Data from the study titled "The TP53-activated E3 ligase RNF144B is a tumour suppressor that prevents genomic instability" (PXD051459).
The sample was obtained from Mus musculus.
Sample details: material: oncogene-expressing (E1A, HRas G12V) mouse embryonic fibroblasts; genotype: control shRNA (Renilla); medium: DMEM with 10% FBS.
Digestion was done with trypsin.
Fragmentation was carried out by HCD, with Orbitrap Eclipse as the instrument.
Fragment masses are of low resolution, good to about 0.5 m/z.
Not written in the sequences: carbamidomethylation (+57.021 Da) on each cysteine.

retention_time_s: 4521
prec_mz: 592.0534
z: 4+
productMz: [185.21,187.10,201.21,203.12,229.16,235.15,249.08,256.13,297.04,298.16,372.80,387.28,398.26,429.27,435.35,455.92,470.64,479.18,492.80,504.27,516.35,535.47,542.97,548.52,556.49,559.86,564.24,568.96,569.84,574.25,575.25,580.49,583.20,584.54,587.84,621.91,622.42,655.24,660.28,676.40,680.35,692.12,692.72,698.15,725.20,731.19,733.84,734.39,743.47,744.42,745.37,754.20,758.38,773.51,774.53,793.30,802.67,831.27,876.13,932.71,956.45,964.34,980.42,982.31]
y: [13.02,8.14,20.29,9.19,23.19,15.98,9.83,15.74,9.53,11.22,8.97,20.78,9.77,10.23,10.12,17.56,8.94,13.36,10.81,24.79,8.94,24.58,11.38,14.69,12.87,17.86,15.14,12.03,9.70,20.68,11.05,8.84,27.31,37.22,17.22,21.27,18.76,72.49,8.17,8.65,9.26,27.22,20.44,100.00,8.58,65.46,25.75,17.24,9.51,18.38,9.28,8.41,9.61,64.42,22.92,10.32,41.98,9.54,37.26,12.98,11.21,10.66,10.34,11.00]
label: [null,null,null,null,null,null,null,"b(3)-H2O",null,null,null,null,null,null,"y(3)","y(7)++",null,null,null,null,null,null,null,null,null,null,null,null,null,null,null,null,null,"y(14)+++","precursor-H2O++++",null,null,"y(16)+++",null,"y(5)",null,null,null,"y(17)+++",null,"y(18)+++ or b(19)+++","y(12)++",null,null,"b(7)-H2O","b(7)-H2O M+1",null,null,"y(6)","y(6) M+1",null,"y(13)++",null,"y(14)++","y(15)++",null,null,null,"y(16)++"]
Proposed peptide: SSVEVLFHSQDEPHPLQFLR (0.99)
Mods: none | Elemental formula: C107H161N29O32 | Monoisotopic mass: 2364.1862 Da | Error: -0.7 ppm | Intensity explained: 48% | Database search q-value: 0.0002 | Source protein: Elongator complex protein 6 (Elp6, Q8BK75) | Location: 89-108 | Species: Mus musculus | Precursor neutral mass: 2364.184 Da